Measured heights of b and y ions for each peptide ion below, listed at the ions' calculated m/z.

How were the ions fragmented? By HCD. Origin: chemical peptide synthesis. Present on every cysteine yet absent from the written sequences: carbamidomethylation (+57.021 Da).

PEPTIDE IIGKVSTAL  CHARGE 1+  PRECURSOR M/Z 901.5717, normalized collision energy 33
203.139, 2 "y2"
227.175, 25 "b2"
284.197, 9 "b3"
391.219, 2 "y4"
412.292, 40 "b4"
490.287, 2 "y5"
511.360, 100 "b5"
598.392, 31 "b6"
618.382, 11 "y6"
675.404, 29 "y7"
699.440, 18 "b7"
770.477, 31 "b8"
788.488, 8 "y8"

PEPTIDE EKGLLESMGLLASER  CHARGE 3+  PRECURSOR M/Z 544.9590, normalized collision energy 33
175.119, 14 "y1"
231.619, 1 "y4++"
258.145, 2 "b2"
288.161, 4 "y5++"
304.162, 4 "y2"
315.166, 1 "b3"
344.703, 1 "y6++"
379.208, 1 "b7++"
391.194, 32 "y3"
428.250, 2 "b4"
462.231, 100 "y4"
473.239, 2 "b9++"
541.334, 3 "b5"
575.315, 78 "y5"
670.377, 4 "b6"
688.399, 12 "y6"
745.420, 48 "y7"
757.409, 8 "b7"
876.461, 5 "y8"
888.450, 2 "b8"
945.471, 19 "b9"
963.493, 4 "y9"
1058.555, 10 "b10"

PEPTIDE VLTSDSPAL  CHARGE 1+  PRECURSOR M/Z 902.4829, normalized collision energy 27
132.102, 1 "y1"
203.139, 4 "y2"
213.160, 12 "b2"
300.192, 100 "y3"
314.207, 8 "b3"
387.224, 37 "y4"
401.239, 4 "b4"
502.251, 6 "y5"
516.266, 12 "b5"
589.283, 6 "y6"
603.298, 37 "b6"
690.330, 18 "y7"
700.351, 5 "b7"
771.388, 14 "b8"
803.415, 2 "y8"

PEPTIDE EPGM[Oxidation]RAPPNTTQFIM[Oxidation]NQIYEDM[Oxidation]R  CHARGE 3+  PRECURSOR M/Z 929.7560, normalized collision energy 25
175.119, 11 "y1"
322.154, 22 "y2"
437.181, 30 "y3"
566.224, 38 "y4"
584.774, 8 "b11++"
616.258, 20 "y9++"
648.804, 18 "b12++"
658.298, 20 "b6"
672.800, 10 "y10++"
722.338, 34 "b13++"
729.287, 100 "y5"
746.334, 18 "y11++"
778.880, 25 "b14++"
842.371, 53 "y6"
852.398, 19 "b15++"
852.403, 19 "b8"
860.887, 16 "y13++"
909.419, 16 "b16++"
966.446, 8 "b9"
970.430, 17 "y7"
973.448, 18 "b17++"
1029.990, 27 "b18++"
1065.485, 19 "y17++"
1084.473, 43 "y8"
1111.522, 14 "b19++"
1168.542, 9 "b11"
1231.508, 60 "y9"
1233.557, 10 "b21++"
1296.600, 8 "b12"
1344.592, 24 "y10"
1443.669, 8 "b13"
1491.661, 23 "y11"

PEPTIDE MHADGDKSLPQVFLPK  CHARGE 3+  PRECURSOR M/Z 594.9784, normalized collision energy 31
147.113, 20 "y1"
244.166, 76 "y2"
269.107, 97 "b2"
340.144, 20 "b3"
357.250, 14 "y3"
414.753, 72 "y7++"
421.677, 14 "b8++"
478.219, 11 "b9++"
504.318, 11 "y4"
603.386, 12 "y5"
627.219, 23 "b6"
640.309, 16 "b12++"
664.882, 4 "y12++"
713.843, 14 "b13++"
722.396, 10 "y13++"
731.445, 13 "y6"
755.314, 8 "b7"
757.914, 52 "y14++"
826.444, 9 "y15++"
828.498, 100 "y7"
842.346, 9 "b8"
941.582, 5 "y8"
955.430, 13 "b9"
1028.614, 11 "y9"

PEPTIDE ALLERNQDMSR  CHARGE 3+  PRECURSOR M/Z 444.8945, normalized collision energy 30
175.119, 6 "y1"
185.128, 9 "b2"
262.151, 1 "y2"
393.191, 11 "y3"
427.255, 1 "b4"
453.714, 8 "y7++"
508.218, 3 "y4"
518.235, 23 "y8++"
574.777, 100 "y9++"
631.320, 10 "y10++"
750.320, 2 "y6"

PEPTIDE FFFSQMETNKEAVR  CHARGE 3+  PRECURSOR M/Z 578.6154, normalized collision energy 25
175.119, 2 "y1"
274.187, 1 "y2"
295.144, 22 "b2"
345.224, 2 "y3"
358.706, 1 "y6++"
409.230, 1 "y7++"
442.213, 2 "b3"
473.751, 1 "y8++"
474.267, 2 "y4"
529.245, 1 "b4"
539.271, 5 "y9++"
602.362, 1 "y5"
603.301, 7 "y10++"
646.817, 31 "y11++"
657.303, 1 "b5"
695.311, 1 "b11++"
716.405, 2 "y6"
720.351, 100 "y12++"
793.885, 15 "y13++"
817.453, 2 "y7"
946.495, 2 "y8"
1077.536, 2 "y9"
1205.594, 1 "y10"
1292.626, 1 "y11"

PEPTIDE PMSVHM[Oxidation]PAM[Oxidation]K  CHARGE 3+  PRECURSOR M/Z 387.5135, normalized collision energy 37
147.113, 51 "y1"
229.101, 52 "b2"
231.623, 8 "y4++"
276.634, 67 "b5++"
294.148, 46 "y2"
316.133, 100 "b3"
350.151, 26 "b6++"
365.185, 18 "y3"
373.670, 8 "y6++"
415.201, 30 "b4"
462.238, 66 "y4"
552.260, 23 "b5"
609.273, 3 "y5"
746.332, 3 "y6"

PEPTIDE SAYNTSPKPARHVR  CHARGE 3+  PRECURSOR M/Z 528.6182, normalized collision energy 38
159.076, 16 "b2"
175.119, 34 "y1"
274.187, 2 "y2"
322.140, 3 "b3"
368.222, 9 "y6++"
411.246, 4 "y3"
432.270, 2 "y7++"
480.796, 49 "y8++"
524.312, 42 "y9++"
574.836, 61 "y10++"
631.857, 100 "y11++"
705.368, 19 "b13++"
713.389, 61 "y12++"
735.437, 7 "y6"
748.908, 6 "y13++"
960.585, 3 "y8"

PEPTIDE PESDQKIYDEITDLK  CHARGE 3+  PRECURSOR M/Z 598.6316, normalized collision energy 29
147.113, 30 "y1"
227.103, 42 "b2"
260.197, 100 "y2"
314.135, 9 "b3"
343.161, 4 "b6++"
375.224, 7 "y3"
399.703, 19 "b7++"
429.162, 30 "b4"
476.271, 18 "y4"
481.235, 2 "b8++"
498.748, 2 "y8++"
538.748, 12 "b9++"
557.220, 19 "b5"
589.356, 13 "y5"
603.270, 16 "b10++"
619.337, 3 "y10++"
659.812, 6 "b11++"
683.367, 20 "y11++"
685.315, 35 "b6"
718.398, 23 "y6"
767.849, 34 "b13++"
784.396, 60 "y13++"
798.399, 14 "b7"
833.425, 43 "y7"
848.917, 45 "y14++"
961.463, 4 "b8"
996.488, 84 "y8"
1076.490, 3 "b9"
1109.573, 27 "y9"
1205.532, 10 "b10"
1237.667, 2 "y10"

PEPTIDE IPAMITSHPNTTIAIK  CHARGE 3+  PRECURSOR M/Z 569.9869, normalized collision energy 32
147.113, 28 "y1"
211.144, 13 "b2"
260.197, 15 "y2"
282.181, 7 "b3"
331.234, 12 "y3"
413.222, 11 "b4"
429.258, 42 "y8++"
444.318, 3 "y4"
497.788, 11 "y9++"
526.306, 4 "b5"
531.774, 1 "b10++"
541.304, 7 "y10++"
545.366, 2 "y5"
582.298, 1 "b11++"
591.828, 32 "y11++"
627.353, 1 "b6"
632.821, 11 "b12++"
646.413, 6 "y6"
648.370, 40 "y12++"
689.363, 1 "b13++"
713.890, 80 "y13++"
714.385, 50 "b7"
724.882, 2 "b14++"
749.408, 100 "y14++"
760.456, 9 "y7"
797.935, 49 "y15++"
851.444, 2 "b8"
857.509, 58 "y8"
994.568, 7 "y9"
1081.600, 8 "y10"
1182.648, 11 "y11"
1264.635, 3 "b12"
1295.732, 2 "y12"
1448.757, 2 "b14"